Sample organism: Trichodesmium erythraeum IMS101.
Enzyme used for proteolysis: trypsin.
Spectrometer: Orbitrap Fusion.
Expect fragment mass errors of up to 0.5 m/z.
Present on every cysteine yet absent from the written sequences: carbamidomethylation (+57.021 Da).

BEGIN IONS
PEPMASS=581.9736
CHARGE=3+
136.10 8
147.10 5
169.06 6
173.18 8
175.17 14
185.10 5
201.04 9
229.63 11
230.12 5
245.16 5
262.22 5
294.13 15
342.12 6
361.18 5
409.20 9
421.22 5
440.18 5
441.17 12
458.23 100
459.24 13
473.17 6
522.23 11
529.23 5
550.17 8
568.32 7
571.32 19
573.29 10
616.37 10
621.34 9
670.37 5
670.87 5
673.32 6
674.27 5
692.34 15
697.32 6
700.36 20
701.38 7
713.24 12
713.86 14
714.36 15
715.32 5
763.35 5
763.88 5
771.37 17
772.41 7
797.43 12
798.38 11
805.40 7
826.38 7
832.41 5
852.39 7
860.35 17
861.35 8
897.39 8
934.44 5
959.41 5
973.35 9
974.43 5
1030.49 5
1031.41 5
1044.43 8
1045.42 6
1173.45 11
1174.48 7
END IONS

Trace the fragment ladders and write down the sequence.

Neutral precursor mass: 1742.899 Da, from m/z 581.9736 at charge 3+.

y ladder, starting at 19.018 for water plus a proton, read from the C-terminus:
y1 175.17: +156.15 = R
y2 262.22: +87.05 = S
y3 361.18: +98.96 = V
y4 458.23: +97.05 = P
y5 571.32: +113.09 = L/I
y6 700.36: +129.04 = E
y7 771.37: +71.01 = A
Mass difference, last y ion to MH+: 972.54 = unidentified residues

b series, N-terminal end first, starting from the mass of a proton (1.007):
b 568.32: +567.31 = unidentified residues
b 697.32: +129.00 = E
b 860.35: +163.03 = Y
b 973.35: +113.00 = L/I
b 1044.43: +71.08 = A
b 1173.45: +129.02 = E

The steps fix [567.31]EYLAELPVSR, where a mass stands for residues that they leave open. Any L could be I.

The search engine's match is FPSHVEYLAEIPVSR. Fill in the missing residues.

- FPSHV: calculated 567.281, observed 567.31
Whole peptide: calculated 1742.899 Da, measured 1742.899.

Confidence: 99%
Interpreted peaks:
- 458.23: y4
- 700.36: y6
- 571.32: y5
- 860.35: b7
- 771.37: y7
- 692.34: b12^2+
- 175.17: y1
- 459.24: y4 M+1
- 441.17: y4-NH3 or a4
- 1173.45: b10
- 229.63: y4^2+
- 973.35: b8
- 550.17: b5-H2O
- 1044.43: b9
- 136.10: Imm-Y
- 861.35: b7 M+1
- 1174.48: b10 M+1
- 568.32: b5
- 772.41: y7 M+1
- 701.38: y6 M+1
- 697.32: b6
- 1045.42: b9 M+1
- 361.18: y3
- 1030.49: y9-NH3
- 440.18: y4-H2O
- 974.43: b8 M+1
- 262.22: y2